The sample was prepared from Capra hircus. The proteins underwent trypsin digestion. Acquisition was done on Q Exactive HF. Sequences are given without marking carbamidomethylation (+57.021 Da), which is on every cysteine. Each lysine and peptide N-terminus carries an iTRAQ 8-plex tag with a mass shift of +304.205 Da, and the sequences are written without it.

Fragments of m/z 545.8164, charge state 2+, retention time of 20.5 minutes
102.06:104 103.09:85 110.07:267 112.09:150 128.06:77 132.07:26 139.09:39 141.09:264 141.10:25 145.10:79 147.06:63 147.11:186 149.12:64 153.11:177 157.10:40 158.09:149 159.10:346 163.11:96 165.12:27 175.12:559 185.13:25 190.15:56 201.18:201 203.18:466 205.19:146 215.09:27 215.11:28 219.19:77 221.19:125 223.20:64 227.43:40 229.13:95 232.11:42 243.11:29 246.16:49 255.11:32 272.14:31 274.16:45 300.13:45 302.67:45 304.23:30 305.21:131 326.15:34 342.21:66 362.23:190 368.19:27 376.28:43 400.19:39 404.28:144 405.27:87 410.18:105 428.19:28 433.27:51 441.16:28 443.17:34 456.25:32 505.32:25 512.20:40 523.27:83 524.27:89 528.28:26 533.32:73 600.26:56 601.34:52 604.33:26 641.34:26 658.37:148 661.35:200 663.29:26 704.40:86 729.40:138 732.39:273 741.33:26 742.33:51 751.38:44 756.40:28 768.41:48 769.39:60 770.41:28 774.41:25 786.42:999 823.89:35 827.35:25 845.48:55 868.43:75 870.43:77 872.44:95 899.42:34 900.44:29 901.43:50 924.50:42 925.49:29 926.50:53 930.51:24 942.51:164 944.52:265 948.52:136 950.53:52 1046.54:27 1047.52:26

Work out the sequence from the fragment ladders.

For precursor m/z 545.8164 and charge 2+: neutral mass 1089.618 Da.

y series (read from the C-terminus; start 19.018, water plus a proton):
y1 175.12: +156.10 = R
y2 246.16: +71.04 = A
y 601.34: +355.18 = a gap, not read here
y 658.37: +57.03 = G
y 729.40: +71.03 = A
Between the last y ion and the whole peptide (MH+): 361.23 = G with the terminal +304.21

The b ions, taken from the N-terminus, build up from a proton (1.007):
b1 362.23: +361.22 = G with the terminal +304.21
b2 433.27: +71.04 = A
b 604.33: +171.06 = possibly G + N (order not shown)
b 661.35: +57.02 = G
b 732.39: +71.04 = A
b 845.48: +113.09 = L/I
Mass difference, last b ion to MH+ minus H2O: 227.13 = possibly A + R, or L/I + N, or Q + V (order not shown)

Between the cleavages of b 604.33 and y 601.34, by the precursor mass: 114.04 = tentatively N, or G + G

Partial sequence: GAG<114.04>GALAR. L stands for leucine or isoleucine, which have the same mass.

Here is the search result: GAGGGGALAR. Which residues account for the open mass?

114.04 Da is GG, whose residues add up to 114.043.
Peptide mass: 1089.620 Da (calculated).

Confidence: very high
Peak identities:
- Imm-R-17, 112.09
- y1-17, 158.09
- y1, 175.12
- y2-17, 229.13
- int(AGGG), 243.11
- y2, 246.16
- y3-17, 342.21
- b1, 362.23
- a2, 405.27
- b2, 433.27
- y7, 601.34
- b5, 604.33
- y8-17, 641.34
- y8, 658.37
- b6, 661.35
- a7, 704.40
- y9, 729.40
- b7, 732.39
- b8, 845.48